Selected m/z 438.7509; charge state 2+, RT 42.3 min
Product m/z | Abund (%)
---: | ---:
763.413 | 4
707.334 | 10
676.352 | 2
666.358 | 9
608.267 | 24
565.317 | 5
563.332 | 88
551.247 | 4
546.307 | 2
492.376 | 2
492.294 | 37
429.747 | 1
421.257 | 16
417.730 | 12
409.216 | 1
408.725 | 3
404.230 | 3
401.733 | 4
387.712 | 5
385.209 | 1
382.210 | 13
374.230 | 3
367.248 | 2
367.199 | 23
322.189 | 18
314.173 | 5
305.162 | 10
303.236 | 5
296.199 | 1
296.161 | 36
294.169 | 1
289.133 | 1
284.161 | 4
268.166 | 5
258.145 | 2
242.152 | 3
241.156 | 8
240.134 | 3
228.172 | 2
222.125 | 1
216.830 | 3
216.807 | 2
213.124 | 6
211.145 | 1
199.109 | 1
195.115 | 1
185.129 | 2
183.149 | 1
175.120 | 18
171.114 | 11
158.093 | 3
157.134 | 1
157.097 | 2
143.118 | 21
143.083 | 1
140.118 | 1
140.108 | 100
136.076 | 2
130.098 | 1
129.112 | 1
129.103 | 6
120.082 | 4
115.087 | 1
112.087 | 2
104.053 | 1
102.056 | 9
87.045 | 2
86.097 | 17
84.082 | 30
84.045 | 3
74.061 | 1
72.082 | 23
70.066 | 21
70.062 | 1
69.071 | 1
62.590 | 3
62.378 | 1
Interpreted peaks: y1 +R = 175.12; y2 +F = 322.19; y3 +V = 421.26; y4 +A = 492.29; y5 +A = 563.33; y6^2+ +K(prop) = 374.23; b2 +EK(prop) = 314.17; b3 +A = 385.21; y1-NH3 = 158.09; y2-NH3 = 305.16; y3-NH3 = 404.23; y5-NH3 = 546.31; b2-H2O = 296.16; b3-H2O = 367.20; a1 = 102.06; p-H2O^2+ = 429.75; int(AA-CO) = 115.09; int(AA) = 143.08; int(AV-CO) = 143.12; int(AV) = 171.11; int(AAV) = 242.15; Imm-V = 72.08; Imm-E-H2O = 84.05; Imm-R-NH3 = 112.09; Imm-F = 120.08; Imm-R = 129.11
ID: EK(prop)AAVFR
P(correct): 0.90
Modified residues: propionylation on K2 | Matched intensity: 50% | Protein match: Aminoacyl tRNA synthase complex-interacting multifunctional protein 2 (AIMP2, Q13155) | Protein positions: 251-257 | Order not fixed by the main ion series: none

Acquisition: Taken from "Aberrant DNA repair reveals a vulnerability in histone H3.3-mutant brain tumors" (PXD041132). Sample origin: Homo sapiens. The sample: strain: U2OS; material: cells (histone gel bands from total extract). Proteins were cut into peptides with trypsin. How were the spectra acquired? On Q Exactive HF, using HCD.